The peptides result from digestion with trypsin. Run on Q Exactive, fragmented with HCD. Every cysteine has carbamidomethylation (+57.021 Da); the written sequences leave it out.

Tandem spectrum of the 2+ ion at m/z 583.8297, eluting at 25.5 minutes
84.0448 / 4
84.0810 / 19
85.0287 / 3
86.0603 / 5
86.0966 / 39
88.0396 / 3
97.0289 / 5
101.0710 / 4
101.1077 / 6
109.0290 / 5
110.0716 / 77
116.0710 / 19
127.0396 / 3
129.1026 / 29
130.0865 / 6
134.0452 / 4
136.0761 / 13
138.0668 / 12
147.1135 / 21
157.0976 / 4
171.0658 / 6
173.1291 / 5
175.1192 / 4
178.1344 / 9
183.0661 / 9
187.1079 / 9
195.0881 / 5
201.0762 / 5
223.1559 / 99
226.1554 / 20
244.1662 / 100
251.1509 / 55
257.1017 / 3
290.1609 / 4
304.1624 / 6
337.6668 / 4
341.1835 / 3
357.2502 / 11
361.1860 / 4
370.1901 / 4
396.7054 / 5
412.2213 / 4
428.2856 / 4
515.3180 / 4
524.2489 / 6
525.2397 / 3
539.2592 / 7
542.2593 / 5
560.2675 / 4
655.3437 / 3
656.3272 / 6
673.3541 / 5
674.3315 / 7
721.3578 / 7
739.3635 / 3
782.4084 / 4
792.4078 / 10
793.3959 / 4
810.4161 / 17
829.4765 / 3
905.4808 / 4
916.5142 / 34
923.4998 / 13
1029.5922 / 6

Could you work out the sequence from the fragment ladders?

Charge 2+ and m/z 583.8297 put the neutral mass of the precursor at 1165.645 Da.

y ions: C-terminus first, starting mass water plus a proton (19.018):
y1 147.1135: +128.0957 = K
y2 244.1662: +97.0527 = P
y3 357.2502: +113.0840 = L/I
y4 428.2856: +71.0354 = A
y5 515.3180: +87.0324 = S
y(n) 829.4765: +314.1585 = a gap, perhaps K + W
y(n) 916.5142: +87.0377 = S
y(n) 1029.5922: +113.0780 = L/I
What remains between the final y ion and the whole peptide (MH+)? 137.06 = H

b series, read from the N-terminus, starting from a proton (1.007):
b2 251.1509: +250.1436 = a gap, perhaps H + L/I
b(n) 539.2592: +288.1083 = a gap, perhaps C(+57.02) + K, or C(+57.02) + Q
b(n) 739.3635: +200.1043 = a gap, perhaps L/I + S, or T + V
b(n) 810.4161: +71.0526 = A
b(n) 923.4998: +113.0837 = L/I
Last b ion to MH+ minus water: 225.14 = a gap, perhaps K + P

From b 539.2592, y 829.4765 and the neutral mass: 201.08 = a gap, perhaps N + S
From b 539.2592, y 515.3180 and the neutral mass: 113.08 = L/I

Result: HLS{201.08}LSALPK, incomplete where a mass is shown. L is written for L/I.

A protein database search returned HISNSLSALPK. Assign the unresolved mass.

201.08 Da is NS, whose residues add up to 201.075.
The peptide's calculated mass is 1165.646 Da.

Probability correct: 99%
Interpreted peaks: immonium K-NH3 at 84.0810; immonium L/I at 86.0966; immonium K at 101.1077; immonium H at 110.0716; y1-H2O at 129.1026; y1-NH3 at 130.0865; y1 at 147.1135; a2 at 223.1559; y2-H2O at 226.1554; y2 at 244.1662; b2 at 251.1509; y3 at 357.2502; b7-H2O++ at 361.1860; b7++ at 370.1901; b8-H2O++ at 396.7054; y4 at 428.2856; y5 at 515.3180; b5 at 539.2592; b7-H2O at 721.3578; b7 at 739.3635; b8-H2O at 792.4078; b8-NH3 at 793.3959; b8 at 810.4161; y8 at 829.4765; b9-H2O at 905.4808; y9 at 916.5142; b9 at 923.4998; y10 at 1029.5922